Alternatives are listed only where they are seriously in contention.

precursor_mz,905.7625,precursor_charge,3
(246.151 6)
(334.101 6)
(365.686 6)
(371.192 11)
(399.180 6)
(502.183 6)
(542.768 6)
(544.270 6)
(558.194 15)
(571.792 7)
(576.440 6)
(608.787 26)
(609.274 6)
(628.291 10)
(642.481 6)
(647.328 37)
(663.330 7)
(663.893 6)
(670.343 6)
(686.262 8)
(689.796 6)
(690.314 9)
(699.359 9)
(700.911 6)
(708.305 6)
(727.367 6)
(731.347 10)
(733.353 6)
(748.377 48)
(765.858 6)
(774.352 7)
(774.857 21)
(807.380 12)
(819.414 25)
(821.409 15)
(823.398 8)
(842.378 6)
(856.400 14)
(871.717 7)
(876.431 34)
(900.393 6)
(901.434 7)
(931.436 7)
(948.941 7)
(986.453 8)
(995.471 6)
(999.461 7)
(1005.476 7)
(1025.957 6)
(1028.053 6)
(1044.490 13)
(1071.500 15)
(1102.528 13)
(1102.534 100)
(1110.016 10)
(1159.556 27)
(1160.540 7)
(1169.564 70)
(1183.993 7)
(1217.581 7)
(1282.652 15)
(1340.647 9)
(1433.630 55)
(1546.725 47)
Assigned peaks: y7-H2O++ at 365.686 | b4 at 371.192 | y11-H2O++ at 542.768 | y13++ at 608.787 | b7 at 628.291 | y6 at 647.328 | y15-H2O++ at 708.305 | b8 at 727.367 | y7-NH3 at 731.347 | y7 at 748.377 | y8 at 819.414 | y17++ at 823.398 | b9 at 856.400 | y9 at 876.431 | y20-NH3++ at 986.453 | y10 at 1005.476 | y21++ at 1044.490 | y11 at 1102.528 | y12 at 1159.556 | b12 at 1169.564 | b13 at 1282.652 | y15 at 1433.630 | y16 at 1546.725
Sequence: AGLEGAEVEDVVLGC(cam)GGPEGATGMNVAR (0.99)
Molecular formula: C111H183N33O42S2
Monoisotopic mass: 2714.2640 Da
Error: +0.6 ppm
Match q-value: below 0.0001
Source protein: acetyl-CoA C-acyltransferase (CCNA_03575, A0A0H3CFB3)
Location: 42-69
Taxon: Caulobacter vibrioides
Neutral mass: 2714.266 Da
Stretches of unproven order: A1-E4, G5-E7, D10-V11, G14-C15, G23-R28

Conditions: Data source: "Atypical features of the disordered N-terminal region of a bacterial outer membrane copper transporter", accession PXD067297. This one is from Caulobacter vibrioides NA1000. Conditions of this sample: strain: NA1000; medium: PYE. The enzyme used for digestion was trypsin. Analysis was carried out on timsTOF Pro.